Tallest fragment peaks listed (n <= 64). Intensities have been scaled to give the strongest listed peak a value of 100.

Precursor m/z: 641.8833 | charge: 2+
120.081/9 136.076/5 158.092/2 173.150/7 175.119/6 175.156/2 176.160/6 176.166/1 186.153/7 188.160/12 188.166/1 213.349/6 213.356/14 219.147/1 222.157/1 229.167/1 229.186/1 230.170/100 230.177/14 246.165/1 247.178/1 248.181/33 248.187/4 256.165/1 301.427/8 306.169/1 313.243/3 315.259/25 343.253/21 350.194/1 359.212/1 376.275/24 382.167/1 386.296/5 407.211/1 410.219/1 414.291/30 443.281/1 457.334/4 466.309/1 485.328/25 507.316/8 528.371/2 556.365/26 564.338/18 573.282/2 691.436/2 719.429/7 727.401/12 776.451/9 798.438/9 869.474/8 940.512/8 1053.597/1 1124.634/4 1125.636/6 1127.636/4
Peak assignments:
- 230.170: cleaved tag
- 414.291: b2
- 556.365: b4
- 485.328: b3
- 315.259: a1
- 376.275: y1
- 343.253: b1
- 564.338: y3
- 727.401: y4
- 798.438: y5
- 776.451: b6
- 940.512: y7
- 869.474: y6
- 507.316: y2
- 719.429: b5
- 136.076: imm(Y)
- 386.296: a2
- 457.334: a3
- 528.371: a4
- 691.436: a5
Sequences that fit: {"[+229.1629]-LAAAYGMK[+229.1629]": "confident, 99%"}
Calculated monoisotopic mass: 1281.7521 Da; Error: -0.0 ppm; Intensity explained: 67%; Bond coverage: 7 of 7

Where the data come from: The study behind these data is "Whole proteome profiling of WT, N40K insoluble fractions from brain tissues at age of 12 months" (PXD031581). organism=Mus musculus. Hippocampus extracted with RIPA; insoluble pellet in 8 M urea/2% SDS, in-gel digestion, TMT labeling, basic pH RP-HPLC into 80 fractions, 2.5 h C18 nanoLC gradient, Q Exactive HF data-dependent MS/MS. Conditions of this sample: run type: fraction series; material: hippocampus; time: 12 months of age; extract: RIPA-insoluble fraction (8 M urea, 2% SDS); tmt mix: wild type and N40K transgenic; fraction: 33. Digest: trypsin. Acquired on Q Exactive HF with HCD.